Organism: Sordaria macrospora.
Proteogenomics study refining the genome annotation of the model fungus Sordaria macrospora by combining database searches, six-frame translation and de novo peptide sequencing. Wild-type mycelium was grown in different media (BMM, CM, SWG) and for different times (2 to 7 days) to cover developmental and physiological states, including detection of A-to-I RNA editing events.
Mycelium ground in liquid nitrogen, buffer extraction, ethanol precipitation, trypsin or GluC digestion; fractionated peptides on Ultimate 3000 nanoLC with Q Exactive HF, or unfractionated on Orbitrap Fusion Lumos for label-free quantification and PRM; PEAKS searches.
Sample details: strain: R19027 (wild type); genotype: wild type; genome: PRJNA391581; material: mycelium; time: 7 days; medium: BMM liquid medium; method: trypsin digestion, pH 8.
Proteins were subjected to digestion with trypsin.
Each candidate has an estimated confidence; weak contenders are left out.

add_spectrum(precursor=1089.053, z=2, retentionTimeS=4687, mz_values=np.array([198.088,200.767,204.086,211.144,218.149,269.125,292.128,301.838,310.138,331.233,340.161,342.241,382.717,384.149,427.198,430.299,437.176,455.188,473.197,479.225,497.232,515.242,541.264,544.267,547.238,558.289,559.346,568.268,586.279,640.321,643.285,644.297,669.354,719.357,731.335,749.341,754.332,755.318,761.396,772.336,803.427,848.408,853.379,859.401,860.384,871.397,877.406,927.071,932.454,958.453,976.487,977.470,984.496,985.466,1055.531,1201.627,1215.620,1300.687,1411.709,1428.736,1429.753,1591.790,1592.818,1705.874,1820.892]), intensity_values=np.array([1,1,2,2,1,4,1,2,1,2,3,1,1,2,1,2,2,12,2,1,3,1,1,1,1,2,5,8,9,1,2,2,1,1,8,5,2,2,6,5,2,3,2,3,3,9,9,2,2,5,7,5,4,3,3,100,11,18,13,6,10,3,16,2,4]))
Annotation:
218.149 y(2)
331.233 y(3)
430.299 y(4)
559.346 y(5)
761.396 y(7)
1201.627 y(11)
1300.687 y(12)
1428.736 y(13)
1591.790 y(14)
473.197 b(6)
586.279 b(7)
749.341 b(8)
877.406 b(9)
976.487 b(10)
544.267 y(10)-NH3++
1411.709 y(13)-NH3
269.125 b(4)-H2O
340.161 b(5)-H2O
455.188 b(6)-H2O
568.268 b(7)-H2O
731.335 b(8)-H2O
859.401 b(9)-H2O
860.384 b(9)-NH3
958.453 b(10)-H2O
1055.531 b(11)-H2O
558.289 a(7)
292.128 internal YQ
643.285 internal PETLSD
Best match: AGGTADLYQVPETLSDEVLAK - very strong, 99%
Modified residues: none | Matched intensity: 68% | Species: Sordaria macrospora | Neutral mass: 2176.091 Da